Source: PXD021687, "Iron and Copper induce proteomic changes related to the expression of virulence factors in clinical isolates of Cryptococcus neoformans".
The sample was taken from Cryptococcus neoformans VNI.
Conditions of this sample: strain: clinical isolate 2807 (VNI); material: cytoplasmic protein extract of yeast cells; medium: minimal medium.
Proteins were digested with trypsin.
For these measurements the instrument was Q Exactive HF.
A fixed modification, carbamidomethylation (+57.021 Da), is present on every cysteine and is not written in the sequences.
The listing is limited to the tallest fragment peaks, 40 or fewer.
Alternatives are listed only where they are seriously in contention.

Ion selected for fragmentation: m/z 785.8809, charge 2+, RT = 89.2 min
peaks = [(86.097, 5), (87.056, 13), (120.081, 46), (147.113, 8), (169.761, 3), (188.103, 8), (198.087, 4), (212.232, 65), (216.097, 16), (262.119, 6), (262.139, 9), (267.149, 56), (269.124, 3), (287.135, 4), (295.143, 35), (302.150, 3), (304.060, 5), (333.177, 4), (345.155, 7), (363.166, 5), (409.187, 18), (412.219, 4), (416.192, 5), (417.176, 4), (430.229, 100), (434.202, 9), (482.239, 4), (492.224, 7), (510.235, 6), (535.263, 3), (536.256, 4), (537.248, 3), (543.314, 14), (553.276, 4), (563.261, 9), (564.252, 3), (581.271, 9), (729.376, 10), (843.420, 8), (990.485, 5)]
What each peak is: 147.113 (y1), 262.139 (y2), 333.177 (y3), 430.229 (y4), 543.314 (y5), 729.376 (y7), 843.420 (y8), 990.485 (y9), 295.143 (b2), 409.187 (b3), 510.235 (b4), 581.271 (b5), 412.219 (y4-H2O), 492.224 (b4-H2O), 563.261 (b5-H2O), 267.149 (a2), 482.239 (a4), 553.276 (a5), 188.103 (internal NT-CO), 198.087 (internal NT-H2O), 216.097 (internal NT), 262.119 (internal FN), 269.124 (internal NTA-H2O), 287.135 (internal NTA), 345.155 (internal FNT-H2O), 363.166 (internal FNT), 434.202 (internal FNTA), 86.097 (Imm-L/I), 87.056 (Imm-N), 120.081 (Imm-F)
Best hit: FFNTAFNGELPADK (prob. 99%)
Chemical formula: C73H103N17O22
Explained intensity: 82%
Bonds covered: 11 of 13
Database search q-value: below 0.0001
Source protein: Glutathione S-transferase omega-like 2 (CNAG_01893, J9VZJ8)
Organism: Cryptococcus neoformans